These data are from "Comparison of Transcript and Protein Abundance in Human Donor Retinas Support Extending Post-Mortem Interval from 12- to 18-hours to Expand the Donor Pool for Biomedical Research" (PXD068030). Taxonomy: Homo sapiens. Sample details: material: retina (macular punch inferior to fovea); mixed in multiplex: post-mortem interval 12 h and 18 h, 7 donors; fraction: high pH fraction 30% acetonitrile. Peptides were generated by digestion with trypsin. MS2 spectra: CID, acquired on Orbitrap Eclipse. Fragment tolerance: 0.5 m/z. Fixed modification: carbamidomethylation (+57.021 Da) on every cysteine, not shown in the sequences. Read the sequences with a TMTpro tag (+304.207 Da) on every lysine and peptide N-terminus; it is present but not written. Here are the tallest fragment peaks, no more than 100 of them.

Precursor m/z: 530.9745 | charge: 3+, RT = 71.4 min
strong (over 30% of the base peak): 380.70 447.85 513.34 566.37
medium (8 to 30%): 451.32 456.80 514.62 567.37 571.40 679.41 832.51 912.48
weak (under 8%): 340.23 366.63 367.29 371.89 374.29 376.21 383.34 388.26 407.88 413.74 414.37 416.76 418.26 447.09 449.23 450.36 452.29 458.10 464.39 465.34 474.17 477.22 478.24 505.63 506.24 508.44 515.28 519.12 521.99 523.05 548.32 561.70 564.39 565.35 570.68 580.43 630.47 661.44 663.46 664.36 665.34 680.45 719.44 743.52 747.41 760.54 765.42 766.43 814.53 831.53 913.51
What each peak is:
m/z 340.23: y3++
m/z 413.74: y4++
m/z 447.85: b5-H2O++
m/z 451.32: y1
m/z 452.29: y1 13C
m/z 456.80: b5++
m/z 464.39: y5++
m/z 513.34: b6++
m/z 566.37: y2
m/z 567.37: y2 13C
m/z 664.36: b3
m/z 665.34: b3 13C
m/z 679.41: y3
m/z 680.45: y3 13C
m/z 747.41: b4-H2O
m/z 765.42: b4
m/z 766.43: b4 13C
m/z 912.48: b5
m/z 913.51: b5 13C
Peptide: EMVTFLDK
Confidence in the match: 99%
Modified residues: only the fixed ones; Formula: C60[13C]14H121N11[15N]4O20S; Theoretical neutral mass: 1589.8984 Da; Precursor error: +2.0 ppm; Share of listed intensity explained: 64%; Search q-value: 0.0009; Protein: Bifunctional epoxide hydrolase 2 (EPHX2, P34913); Location: 316-323; Taxon: Homo sapiens; Measured neutral mass: 1589.902 Da